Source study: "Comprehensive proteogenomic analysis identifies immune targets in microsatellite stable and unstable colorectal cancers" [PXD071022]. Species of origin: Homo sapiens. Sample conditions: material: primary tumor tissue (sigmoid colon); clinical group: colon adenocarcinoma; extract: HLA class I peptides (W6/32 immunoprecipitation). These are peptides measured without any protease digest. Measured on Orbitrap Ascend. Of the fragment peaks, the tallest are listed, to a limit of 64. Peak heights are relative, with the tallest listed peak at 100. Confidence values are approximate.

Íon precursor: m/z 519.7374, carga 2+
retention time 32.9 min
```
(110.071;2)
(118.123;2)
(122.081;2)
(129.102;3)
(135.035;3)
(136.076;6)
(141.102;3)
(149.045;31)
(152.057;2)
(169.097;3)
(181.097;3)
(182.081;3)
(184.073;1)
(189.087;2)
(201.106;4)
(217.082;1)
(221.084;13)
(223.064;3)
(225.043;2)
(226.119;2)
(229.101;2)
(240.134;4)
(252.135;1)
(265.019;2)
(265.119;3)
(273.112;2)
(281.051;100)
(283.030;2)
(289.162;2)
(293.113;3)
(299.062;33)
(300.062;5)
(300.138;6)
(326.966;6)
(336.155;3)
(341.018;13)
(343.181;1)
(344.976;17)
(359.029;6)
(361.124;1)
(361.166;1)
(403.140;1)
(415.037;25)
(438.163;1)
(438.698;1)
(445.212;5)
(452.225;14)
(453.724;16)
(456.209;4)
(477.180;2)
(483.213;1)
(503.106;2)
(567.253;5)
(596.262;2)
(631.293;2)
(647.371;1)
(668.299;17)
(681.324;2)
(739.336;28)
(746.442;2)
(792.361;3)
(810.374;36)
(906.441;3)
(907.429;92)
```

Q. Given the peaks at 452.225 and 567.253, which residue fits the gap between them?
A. The distance between the peaks is 115.028, which fits the residue mass of aspartate (D), 115.027.

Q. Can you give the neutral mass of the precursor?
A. Neutral mass: 1037.460 Da; formula: (m/z − 1.00728) × 2.

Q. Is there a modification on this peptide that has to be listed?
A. Negative.

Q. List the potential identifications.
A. MPAATDNRY
Posterior probability: 99%

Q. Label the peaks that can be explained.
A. 182.08: y1, 452.23: y3, 567.25: y4, 668.30: y5, 739.34: y6, 810.37: y7, 907.43: y8, 229.10: b2, 300.14: b3, 361.17: y6-H2O 2+, 792.36: y7-H2O, 445.21: y8-H2O 2+, 201.11: a2, 240.13: int. PAA, 456.21: int. PAATD, 136.08: Imm-Y

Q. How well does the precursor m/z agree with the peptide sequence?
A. Computed m/z 519.7373, giving +0.2 ppm error.

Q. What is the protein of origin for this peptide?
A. Aminoacylase-1 (ACY1, Q03154), residues 343 to 351.

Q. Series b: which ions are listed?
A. b2 and b3.